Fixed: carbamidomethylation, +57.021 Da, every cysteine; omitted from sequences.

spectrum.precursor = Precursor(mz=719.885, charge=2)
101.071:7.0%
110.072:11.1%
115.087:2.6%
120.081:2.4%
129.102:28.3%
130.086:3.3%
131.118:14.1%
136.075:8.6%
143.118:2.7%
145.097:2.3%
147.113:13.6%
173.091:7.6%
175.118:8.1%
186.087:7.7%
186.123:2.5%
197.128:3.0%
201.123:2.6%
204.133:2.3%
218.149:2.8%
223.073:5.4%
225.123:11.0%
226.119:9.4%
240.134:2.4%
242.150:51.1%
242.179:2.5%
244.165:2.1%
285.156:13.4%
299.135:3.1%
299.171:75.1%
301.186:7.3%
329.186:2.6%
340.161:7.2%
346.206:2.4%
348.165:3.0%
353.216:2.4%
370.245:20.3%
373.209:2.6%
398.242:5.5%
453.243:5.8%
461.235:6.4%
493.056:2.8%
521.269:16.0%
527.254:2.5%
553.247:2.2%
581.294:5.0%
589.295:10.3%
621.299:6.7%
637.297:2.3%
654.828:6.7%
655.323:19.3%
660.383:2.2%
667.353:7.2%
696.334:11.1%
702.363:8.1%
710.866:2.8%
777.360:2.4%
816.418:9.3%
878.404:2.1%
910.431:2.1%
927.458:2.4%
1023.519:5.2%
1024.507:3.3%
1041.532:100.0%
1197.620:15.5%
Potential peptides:
1. IQGVPQNIQDQAK [very strong]
PTMs: none; Chemical formula: C61H103N19O21; Bond coverage: 9 of 12; Organism: Homo sapiens; Residues the ladder does not order: I1-Q2, P5-Q6, N7-I8
Annotation:
y9 1041.532
b3 299.171
b2 242.150
y1-H2O 129.102
a4 370.245
y9²⁺ 521.269
y11 1197.620
y1 147.113
QGV internal 285.156
PQNIQD internal 696.334
b2-NH3 225.123
y5 589.295
PQ internal 226.119
y7 816.418
QG internal 186.087
PQN internal 340.161
Imm-Q 101.071
y12-NH3²⁺ 654.828
y4 461.235
PQNI internal 453.243
b4 398.242
y9-H2O 1023.519
y9-NH3 1024.507
y1-NH3 130.086
VP internal 197.128
y2 218.149
y2-NH3 201.123
y8-NH3 927.458
y3 346.206

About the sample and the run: The sample was sourced from Homo sapiens. Sample details: material: liver tissue; method: LC-MS/MS, Q Exactive HF. Fragmented by HCD.